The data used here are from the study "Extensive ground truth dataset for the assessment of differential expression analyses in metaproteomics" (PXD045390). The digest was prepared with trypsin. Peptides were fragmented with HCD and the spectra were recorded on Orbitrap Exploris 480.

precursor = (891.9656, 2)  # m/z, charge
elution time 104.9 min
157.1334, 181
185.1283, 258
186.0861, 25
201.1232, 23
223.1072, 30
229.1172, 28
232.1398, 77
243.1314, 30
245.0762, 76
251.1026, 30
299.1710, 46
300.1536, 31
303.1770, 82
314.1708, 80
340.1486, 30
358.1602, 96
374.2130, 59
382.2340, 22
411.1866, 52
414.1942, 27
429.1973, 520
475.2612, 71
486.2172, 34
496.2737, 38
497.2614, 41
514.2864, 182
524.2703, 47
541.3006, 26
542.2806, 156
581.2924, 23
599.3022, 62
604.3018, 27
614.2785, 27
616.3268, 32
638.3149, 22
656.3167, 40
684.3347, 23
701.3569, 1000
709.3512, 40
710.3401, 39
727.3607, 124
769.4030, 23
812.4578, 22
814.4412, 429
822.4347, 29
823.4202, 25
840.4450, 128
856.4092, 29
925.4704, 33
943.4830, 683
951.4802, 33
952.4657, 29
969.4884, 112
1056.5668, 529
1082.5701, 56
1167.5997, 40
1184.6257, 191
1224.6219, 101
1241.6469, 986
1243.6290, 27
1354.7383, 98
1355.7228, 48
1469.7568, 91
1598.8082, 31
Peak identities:
  232.1398 y2
  303.1770 y3
  374.2130 y4
  475.2612 y5
  604.3018 y6
  701.3569 y7
  814.4412 y8
  943.4830 y9
  1056.5668 y10
  1184.6257 y11
  1241.6469 y12
  1354.7383 y13
  1469.7568 y14
  1598.8082 y15
  185.1283 b2
  314.1708 b3
  429.1973 b4
  542.2806 b5
  599.3022 b6
  727.3607 b7
  840.4450 b8
  969.4884 b9
  1082.5701 b10
  684.3347 y7-NH3
  925.4704 y9-H2O
  1167.5997 y11-NH3
  1224.6219 y12-NH3
  411.1866 b4-H2O
  524.2703 b5-H2O
  581.2924 b6-H2O
  709.3512 b7-H2O
  710.3401 b7-NH3
  822.4347 b8-H2O
  823.4202 b8-NH3
  951.4802 b9-H2O
  952.4657 b9-NH3
  157.1334 a2
  514.2864 a5
  186.0861 int(GQ)
  201.1232 int(DI-CO)
  229.1172 int(DI)
  243.1314 int(LE)
  245.0762 int(ED)
  299.1710 int(IGQ)
  340.1486 int(LED-H2O)
  358.1602 int(LED)
  414.1942 int(DIGQ)
Candidates, best first:
1. ALEDIGQLELPETAAGR (confidence 0.99)
Error: +0.4 ppm
Bonds covered: 14 of 16
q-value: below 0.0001
Measured neutral mass: 1781.917 Da
Order not shown by the fragments: A1-L2, G16-R17